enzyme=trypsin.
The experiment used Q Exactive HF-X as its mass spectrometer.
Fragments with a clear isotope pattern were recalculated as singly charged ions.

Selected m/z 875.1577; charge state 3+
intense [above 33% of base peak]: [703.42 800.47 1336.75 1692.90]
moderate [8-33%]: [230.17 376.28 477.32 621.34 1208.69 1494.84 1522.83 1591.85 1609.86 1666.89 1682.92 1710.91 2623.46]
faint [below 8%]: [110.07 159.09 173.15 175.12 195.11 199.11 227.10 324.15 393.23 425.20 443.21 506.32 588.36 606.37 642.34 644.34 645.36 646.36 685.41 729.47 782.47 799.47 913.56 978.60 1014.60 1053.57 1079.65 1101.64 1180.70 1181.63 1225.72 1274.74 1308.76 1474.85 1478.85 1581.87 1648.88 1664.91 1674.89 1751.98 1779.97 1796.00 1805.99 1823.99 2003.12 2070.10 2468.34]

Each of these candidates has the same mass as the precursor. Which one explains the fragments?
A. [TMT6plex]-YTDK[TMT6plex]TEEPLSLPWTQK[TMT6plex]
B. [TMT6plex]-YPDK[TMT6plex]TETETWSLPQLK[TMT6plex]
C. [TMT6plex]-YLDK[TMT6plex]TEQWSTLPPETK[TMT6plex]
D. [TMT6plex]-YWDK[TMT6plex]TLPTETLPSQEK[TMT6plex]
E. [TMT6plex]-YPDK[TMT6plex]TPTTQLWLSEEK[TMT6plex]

C
b and y ions with a match: 2 for A, 2 for B, 20 for C, 2 for D and 2 for E.

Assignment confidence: very high
Peak assignments:
| m/z | ion |
|---|---|
| 376.28 | y1 +K[TMT6plex] |
| 477.32 | y2 +T |
| 606.37 | y3 +E |
| 703.42 | y4 +P |
| 800.47 | y5 +P |
| 913.56 | y6 +L |
| 1014.60 | y7 +T |
| 1101.64 | y8 +S |
| 2003.12 | y13 |
| 393.23 | b1 +[TMT6plex]-Y |
| 506.32 | b2 +L |
| 621.34 | b3 +D |
| 978.60 | b4 +K[TMT6plex] |
| 1079.65 | b5 +T |
| 1208.69 | b6 +E |
| 1336.75 | b7 +Q |
| 1522.83 | b8 +W |
| 1609.86 | b9 +S |
| 1710.91 | b10 +T |
| 1823.99 | b11 +L |
| 588.36 | y3-H2O |
| 685.41 | y4-H2O |
| 782.47 | y5-H2O |
| 1591.85 | b9-H2O |
| 1692.90 | b10-H2O |
| 1805.99 | b11-H2O |
| 1180.70 | a6 |
| 1308.76 | a7 |
| 1494.84 | a8 |
| 1581.87 | a9 |
| 1682.92 | a10 |
| 1796.00 | a11 |
| 2623.46 | precursor |
| 195.11 | PP internal |
| 199.11 | PE-CO internal |
| 227.10 | PE internal |
| 324.15 | PPE internal |
| 425.20 | PPET internal |
| 159.09 | immonium W |
| 230.17 | intact tag |